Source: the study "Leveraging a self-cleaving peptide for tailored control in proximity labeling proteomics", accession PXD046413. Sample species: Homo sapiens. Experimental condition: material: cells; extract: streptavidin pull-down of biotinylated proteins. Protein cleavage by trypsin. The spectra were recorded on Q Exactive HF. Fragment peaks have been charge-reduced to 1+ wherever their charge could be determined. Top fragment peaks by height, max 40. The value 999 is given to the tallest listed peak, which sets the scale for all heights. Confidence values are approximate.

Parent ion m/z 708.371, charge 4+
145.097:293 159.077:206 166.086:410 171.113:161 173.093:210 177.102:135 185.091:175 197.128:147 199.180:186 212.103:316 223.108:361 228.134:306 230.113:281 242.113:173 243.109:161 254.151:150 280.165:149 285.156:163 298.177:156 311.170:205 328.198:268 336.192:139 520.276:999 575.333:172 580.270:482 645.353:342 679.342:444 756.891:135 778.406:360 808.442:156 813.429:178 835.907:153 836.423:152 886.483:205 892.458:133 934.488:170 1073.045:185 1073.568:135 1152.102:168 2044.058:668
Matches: {"GGLGATASATGSEGVNLHRPQVHIPSLGF": "90%"}
PTMs: none
Formula: C123H196N38O39
Intensity explained: 43%
Backbone bonds with an ion: 8 of 28
From protein: Protein AHNAK2 (AHNAK2, Q8IVF2)
Protein positions: 5071-5099
Organism: Homo sapiens
Termini: one end was not made by the enzyme
Assigned peaks:
145.097 293 none
159.077 206 none
166.086 410 y1
171.113 161 none
173.093 210 none
177.102 135 none
185.091 175 none
197.128 147 none
199.180 186 none
212.103 316 internal-GAT-H2O
223.108 361 y2
228.134 306 b3
230.113 281 internal-GAT
242.113 173 none
243.109 161 none
254.151 150 none
280.165 149 internal-IPS-H2O
285.156 163 b4
298.177 156 internal-IPS
311.170 205 none
328.198 268 none
336.192 139 y3
520.276 999 y5
575.333 172 internal-PQVHI
580.270 482 none
645.353 342 none
679.342 444 none
756.891 135 none
778.406 360 none
808.442 156 none
813.429 178 none
835.907 153 none
836.423 152 none
886.483 205 none
892.458 133 none
934.488 170 none
1073.045 185 none
1073.568 135 none
1152.102 168 y22(2+)
2044.058 668 y19